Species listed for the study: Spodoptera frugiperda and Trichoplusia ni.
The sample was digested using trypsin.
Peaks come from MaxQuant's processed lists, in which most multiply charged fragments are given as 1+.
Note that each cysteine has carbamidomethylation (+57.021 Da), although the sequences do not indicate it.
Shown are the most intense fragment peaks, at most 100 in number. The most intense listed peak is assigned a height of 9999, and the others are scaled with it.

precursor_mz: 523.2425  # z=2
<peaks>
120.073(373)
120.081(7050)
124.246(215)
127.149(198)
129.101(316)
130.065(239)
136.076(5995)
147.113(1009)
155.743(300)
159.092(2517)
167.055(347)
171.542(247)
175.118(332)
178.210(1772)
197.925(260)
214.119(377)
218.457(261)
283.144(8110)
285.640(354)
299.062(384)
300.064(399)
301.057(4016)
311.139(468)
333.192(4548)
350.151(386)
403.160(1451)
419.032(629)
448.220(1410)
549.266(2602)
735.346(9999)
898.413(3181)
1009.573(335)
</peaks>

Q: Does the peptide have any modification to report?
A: None.

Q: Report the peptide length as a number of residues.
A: 7 residues long.

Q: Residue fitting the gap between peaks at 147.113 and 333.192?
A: A difference of 186.079 is observed; it matches tryptophan (W), residue mass 186.079.

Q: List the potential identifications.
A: FYWTDWK [0.99]

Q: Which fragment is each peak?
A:
  120.081 immonium F
  129.101 y1-H2O+
  136.076 immonium Y
  147.113 y1+
  159.092 immonium W
  283.144 a2+
  311.139 b2+
  333.192 y2+
  350.151 int(YW)
  403.160 int(WTD)
  448.220 y3+
  549.266 y4+
  735.346 y5+
  898.413 y6+

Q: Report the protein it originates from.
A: SFRICE_026984 (SFRICE_026984, A0A2H1VBC9, Spodoptera frugiperda), residues 1339 to 1345 (shared; other genes: 2).

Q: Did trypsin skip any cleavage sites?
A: Count: 0.